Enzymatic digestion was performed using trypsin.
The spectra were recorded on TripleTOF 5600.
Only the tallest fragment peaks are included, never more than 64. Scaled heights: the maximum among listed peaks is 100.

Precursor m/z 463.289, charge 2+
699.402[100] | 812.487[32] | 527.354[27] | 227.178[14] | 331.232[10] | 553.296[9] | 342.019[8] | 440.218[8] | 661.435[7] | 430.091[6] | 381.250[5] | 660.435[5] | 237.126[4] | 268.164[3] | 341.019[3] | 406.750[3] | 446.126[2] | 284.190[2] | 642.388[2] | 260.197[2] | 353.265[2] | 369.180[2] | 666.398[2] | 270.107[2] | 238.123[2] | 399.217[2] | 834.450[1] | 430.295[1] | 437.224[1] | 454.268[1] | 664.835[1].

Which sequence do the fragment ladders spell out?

With m/z 463.289 and charge 2+, the precursor has a neutral mass of 924.563 Da.

y fragments, read from the C-terminus, starting with one water and one proton (19.018):
y2 260.197: +241.179 = a gap that fits K + L/I (order open)
y3 331.232: +71.035 = A
y4 430.295: +99.063 = V
y5 527.354: +97.059 = P
y6 642.388: +115.034 = D
y7 699.402: +57.014 = G
y8 812.487: +113.085 = L/I
Difference between MH+ and the last y ion: 113.08 = L/I

The b series goes from the N-terminus, and its starting value is a proton (1.007):
b2 227.178: +226.171 = maybe L/I + L/I
b4 399.217: +172.039 = a gap that fits D + G (order open)

Result: LLGDPVA[241.179 Da], incomplete where a mass is shown. L = Leu or Ile.

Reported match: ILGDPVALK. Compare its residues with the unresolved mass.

LK accounts for the 241.179 gap (calc. 241.179).
Whole peptide: calculated 924.564 Da, measured 924.563.

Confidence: near certain
Peak identities: 699.40 y7, 812.49 y8, 527.35 y5, 227.18 b2, 331.23 y3, 381.25 internal PVAL, 268.16 internal PVA, 406.75 y8++, 642.39 y6, 260.20 y2, 270.11 internal GDP, 399.22 b4, 430.30 y4